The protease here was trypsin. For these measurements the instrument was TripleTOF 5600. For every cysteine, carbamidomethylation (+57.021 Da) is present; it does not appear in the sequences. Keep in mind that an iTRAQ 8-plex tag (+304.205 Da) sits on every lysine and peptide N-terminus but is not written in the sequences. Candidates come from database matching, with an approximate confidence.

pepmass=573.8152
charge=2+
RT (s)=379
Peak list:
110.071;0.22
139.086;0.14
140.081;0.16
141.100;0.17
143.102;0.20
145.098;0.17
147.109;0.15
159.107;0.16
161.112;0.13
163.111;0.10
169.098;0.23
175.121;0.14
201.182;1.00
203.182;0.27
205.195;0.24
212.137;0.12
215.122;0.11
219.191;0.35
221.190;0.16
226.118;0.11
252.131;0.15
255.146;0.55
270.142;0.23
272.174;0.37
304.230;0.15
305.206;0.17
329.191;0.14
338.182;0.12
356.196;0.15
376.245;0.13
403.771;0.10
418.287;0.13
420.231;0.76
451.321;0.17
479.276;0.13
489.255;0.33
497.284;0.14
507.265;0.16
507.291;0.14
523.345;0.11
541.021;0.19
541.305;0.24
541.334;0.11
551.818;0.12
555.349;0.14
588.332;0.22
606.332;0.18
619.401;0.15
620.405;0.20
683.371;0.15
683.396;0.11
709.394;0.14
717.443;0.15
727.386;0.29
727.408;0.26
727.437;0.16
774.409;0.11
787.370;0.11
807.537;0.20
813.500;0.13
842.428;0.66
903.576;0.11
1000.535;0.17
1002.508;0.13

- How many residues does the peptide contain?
  8 amino acid residues.

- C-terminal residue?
  Arginine, i.e. R.

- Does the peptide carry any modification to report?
  No reportable modification.

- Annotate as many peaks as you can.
  175.121 y_1 +R | 272.174 y_2 +P | 541.305 y_5 +PAT | 727.408 y_7 +SV | 420.231 b_1 +D | 507.265 b_2 +S | 606.332 b_3 +V | 774.409 b_5 +PA | 255.146 y_2-NH3 | 356.196 y_3-NH3 | 709.394 y_7-H2O | 489.255 b_2-H2O | 588.332 b_3-H2O | 479.276 a_2 | 252.131 PAT-H2O internal | 270.142 PAT internal

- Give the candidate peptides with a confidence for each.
  DSVPATPR (98%)

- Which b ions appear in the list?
  b1, b2, b3 and b5.

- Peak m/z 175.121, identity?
  m/z 175.121 corresponds to y_1, i.e. the last residue (R), charge 1+.